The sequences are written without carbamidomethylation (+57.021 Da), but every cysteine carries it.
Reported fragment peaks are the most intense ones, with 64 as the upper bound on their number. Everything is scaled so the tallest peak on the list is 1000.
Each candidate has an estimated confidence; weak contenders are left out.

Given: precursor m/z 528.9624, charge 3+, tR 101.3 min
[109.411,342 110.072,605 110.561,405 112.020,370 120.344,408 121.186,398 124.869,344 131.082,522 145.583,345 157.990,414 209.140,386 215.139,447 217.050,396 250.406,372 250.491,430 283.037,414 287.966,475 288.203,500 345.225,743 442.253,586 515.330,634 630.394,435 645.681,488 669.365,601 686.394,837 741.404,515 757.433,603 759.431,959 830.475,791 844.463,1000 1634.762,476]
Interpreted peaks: y2 at 288.203 | y3 at 345.225 | y5 at 515.330 | y7 at 686.394 | y8 at 757.433 | y9 at 844.463 | y7-NH3 at 669.365 | a2 at 215.139
Peptide call: ELAQSLVSAGNGLGIR
Posterior probability: 90%
Also possible: none
Precursor mass error: +1.4 ppm

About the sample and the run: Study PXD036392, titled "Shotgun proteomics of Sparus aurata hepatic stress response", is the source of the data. Origin (species): Sparus aurata. Recorded for this sample: material: liver; trial: net handling; time: 45 days. enzyme=trypsin. Acquisition was done on Q Exactive.